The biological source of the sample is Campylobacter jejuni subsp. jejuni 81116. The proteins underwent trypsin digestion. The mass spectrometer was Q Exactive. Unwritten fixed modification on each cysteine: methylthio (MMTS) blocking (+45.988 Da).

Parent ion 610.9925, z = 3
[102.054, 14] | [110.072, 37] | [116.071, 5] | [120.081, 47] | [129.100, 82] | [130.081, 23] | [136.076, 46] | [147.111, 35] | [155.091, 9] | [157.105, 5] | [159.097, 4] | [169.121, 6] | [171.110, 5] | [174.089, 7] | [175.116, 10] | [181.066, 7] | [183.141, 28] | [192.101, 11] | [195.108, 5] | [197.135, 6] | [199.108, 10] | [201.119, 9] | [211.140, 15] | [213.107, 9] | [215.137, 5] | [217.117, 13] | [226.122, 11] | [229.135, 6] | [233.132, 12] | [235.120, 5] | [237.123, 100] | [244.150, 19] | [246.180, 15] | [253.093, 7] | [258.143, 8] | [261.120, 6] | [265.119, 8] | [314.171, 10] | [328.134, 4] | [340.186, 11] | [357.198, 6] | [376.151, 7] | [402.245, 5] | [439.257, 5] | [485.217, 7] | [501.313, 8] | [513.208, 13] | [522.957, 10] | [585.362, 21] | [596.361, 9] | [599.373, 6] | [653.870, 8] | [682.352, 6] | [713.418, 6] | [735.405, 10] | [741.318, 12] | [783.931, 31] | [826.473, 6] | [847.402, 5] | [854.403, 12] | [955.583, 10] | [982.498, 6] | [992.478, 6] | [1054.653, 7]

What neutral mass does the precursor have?
Take the m/z, subtract 1.00728, multiply what remains by 3, and you get 1829.956 Da.

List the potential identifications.
TYPYDHVELKPIEVK (very high, 99%)

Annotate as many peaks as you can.
ion	m/z
imm E	102.054
imm H	110.072
imm Y	136.076
y(1)+	147.111
a(2)+	237.123
y(2)+	246.180
b(2)+	265.119
int. PIE	340.186
int. PYD	376.151
int. PIEV	439.257
int. PYDH	513.208
y(13)+++	522.957
y(5)+	585.362
y(10)++	596.361
y(11)++	653.870
y(12)++	735.405
int. PYDHVE	741.318
y(13)++	783.931
y(8)+	955.583
y(9)+	1054.653